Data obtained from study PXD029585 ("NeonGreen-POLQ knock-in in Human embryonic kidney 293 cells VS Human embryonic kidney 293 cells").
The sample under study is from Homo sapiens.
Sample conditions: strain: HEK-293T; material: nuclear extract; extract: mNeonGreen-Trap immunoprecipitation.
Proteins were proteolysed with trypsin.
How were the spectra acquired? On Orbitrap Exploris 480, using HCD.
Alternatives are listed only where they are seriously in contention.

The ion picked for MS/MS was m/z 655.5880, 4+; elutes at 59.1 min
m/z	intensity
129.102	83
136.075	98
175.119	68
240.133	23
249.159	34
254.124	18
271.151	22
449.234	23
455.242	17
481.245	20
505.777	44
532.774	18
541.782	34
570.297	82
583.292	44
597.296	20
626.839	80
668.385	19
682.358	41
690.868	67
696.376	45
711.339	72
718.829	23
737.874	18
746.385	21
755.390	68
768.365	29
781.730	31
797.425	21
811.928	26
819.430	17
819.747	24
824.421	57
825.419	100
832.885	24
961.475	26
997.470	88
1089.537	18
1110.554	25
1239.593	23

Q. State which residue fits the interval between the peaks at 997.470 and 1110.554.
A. Spacing 113.084 -> leucine or isoleucine (L/I), residue mass 113.084.

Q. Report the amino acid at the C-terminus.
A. Arginine, i.e. R.

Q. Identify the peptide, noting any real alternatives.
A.
  YLNRFSSELEQIELHNSIRDR, probability 0.99

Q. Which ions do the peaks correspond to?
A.
Y immonium 136.075
y(1) 175.119
a(2) 249.159
y(7)^2 449.234
y(8)^2 505.777
y(9)^2 570.297
y(10)^2 626.839
y(11)-17^2 682.358
y(11)^2 690.868
y(12)-18^2 746.385
y(12)^2 755.390
y(19)^3 781.730
y(13)^2 811.928
y(20)^3 819.430
b(8) 997.470
b(9) 1110.554
b(10) 1239.593
Further peaks fit a co-eluting peptide: NRPGSALEKEVESMGAHLNAYSTR [z=4] - b(2) 271.151, b(6) 583.292, y(5) 597.296, b(7) 696.376, y(6) 711.339, y(7) 824.421, b(8) 825.419, y(10) 1089.537